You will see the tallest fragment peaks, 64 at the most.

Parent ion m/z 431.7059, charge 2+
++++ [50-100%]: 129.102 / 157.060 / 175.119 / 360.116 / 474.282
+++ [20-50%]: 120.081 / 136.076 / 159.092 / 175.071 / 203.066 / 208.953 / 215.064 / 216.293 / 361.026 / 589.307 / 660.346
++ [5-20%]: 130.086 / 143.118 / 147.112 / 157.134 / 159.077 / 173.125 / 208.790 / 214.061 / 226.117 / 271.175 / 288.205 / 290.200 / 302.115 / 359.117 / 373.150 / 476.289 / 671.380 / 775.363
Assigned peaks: {"159.092": "immonium W", "175.071": "a2", "175.119": "y1", "203.066": "b2", "271.175": "y2-NH3", "288.205": "y2", "373.150": "internal ADW", "474.282": "y3", "589.307": "y4", "660.346": "y5"}
Rank 1: SDADWLR
Certainty: almost certain
Chemical formula: C37H55N11O13
Monoisotopic mass: 861.3981 Da
Error: -1.0 ppm
Cleavages seen: 5 of 6
Measured neutral mass: 861.397 Da
Cleavage: one end was not made by the enzyme

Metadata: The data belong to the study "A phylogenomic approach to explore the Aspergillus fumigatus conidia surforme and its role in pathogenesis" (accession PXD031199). Recorded for this sample: material: conidial surface peptides (trypsin shaving); medium: potato dextrose agar. Protease used: trypsin. Tandem mass spectra were obtained on Q Exactive HF.